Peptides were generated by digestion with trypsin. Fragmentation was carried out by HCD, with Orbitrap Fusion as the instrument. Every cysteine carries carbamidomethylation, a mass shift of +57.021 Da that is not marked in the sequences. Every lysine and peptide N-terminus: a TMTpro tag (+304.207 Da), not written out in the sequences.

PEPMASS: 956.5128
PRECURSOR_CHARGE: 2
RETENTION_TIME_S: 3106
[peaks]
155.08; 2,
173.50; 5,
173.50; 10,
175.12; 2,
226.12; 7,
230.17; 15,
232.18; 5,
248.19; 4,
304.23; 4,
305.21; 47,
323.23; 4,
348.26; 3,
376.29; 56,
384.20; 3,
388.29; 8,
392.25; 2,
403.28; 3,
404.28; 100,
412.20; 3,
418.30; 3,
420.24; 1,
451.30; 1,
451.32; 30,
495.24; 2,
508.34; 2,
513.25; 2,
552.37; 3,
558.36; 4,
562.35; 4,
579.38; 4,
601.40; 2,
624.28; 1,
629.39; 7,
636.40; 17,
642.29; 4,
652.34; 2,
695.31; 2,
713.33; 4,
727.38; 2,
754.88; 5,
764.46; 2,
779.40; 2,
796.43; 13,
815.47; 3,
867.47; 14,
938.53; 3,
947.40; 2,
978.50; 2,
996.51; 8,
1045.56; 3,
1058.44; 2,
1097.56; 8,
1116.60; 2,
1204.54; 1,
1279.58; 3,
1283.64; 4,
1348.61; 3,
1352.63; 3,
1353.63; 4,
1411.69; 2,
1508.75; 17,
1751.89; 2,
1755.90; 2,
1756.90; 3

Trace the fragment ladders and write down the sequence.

Precursor m/z = 956.5128, charge = 2+, neutral mass = 1911.011 Da.

y ladder (C-terminus first), start = water + proton (19.018):
y1 451.32: +432.30 = K(+304.21)
y2 579.38: +128.06 = Q
y3 636.40: +57.02 = G
y4 796.43: +160.03 = C(+57.02)
y5 867.47: +71.04 = A
y6 996.51: +129.04 = E
y7 1097.56: +101.05 = T
y8 1283.64: +186.08 = W
y? 1411.69: +128.05 = a gap that fits Q, or A + G (order open)
y? 1508.75: +97.06 = P
Between the last y ion and the whole peptide (MH+): 403.27 = V with the terminal +304.21

The b ladder begins at 1.007 (a proton) and is read from the N-terminus:
b1 404.28: +403.27 = V with the terminal +304.21
b3 558.36: +154.08 = a gap that fits G + P (order open)
b4 629.39: +71.03 = A
b5 815.47: +186.08 = W
b7 1045.56: +230.09 = a gap that fits E + T, or M + V (order open)
b8 1116.60: +71.04 = A

From b 558.36, y 1411.69 and the neutral mass: 57.02 = G

The matched peptide is VPGAWTEACGQK, calculated mass 1911.017 Da.

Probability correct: 99%
Fragment matches: 451.32: y1, 579.38: y2, 636.40: y3, 796.43: y4, 867.47: y5, 996.51: y6, 1097.56: y7, 1283.64: y8, 1411.69: y10, 1508.75: y11, 754.88: y11++, 404.28: b1, 558.36: b3, 629.39: b4, 815.47: b5, 1045.56: b7, 1116.60: b8, 562.35: y2-NH3, 779.40: y4-NH3, 978.50: y6-H2O, 376.29: a1, 601.40: a4, 155.08: PG internal, 226.12: PGA internal, 412.20: PGAW internal, 513.25: PGAWT internal, 642.29: PGAWTE internal, 305.21: whole tag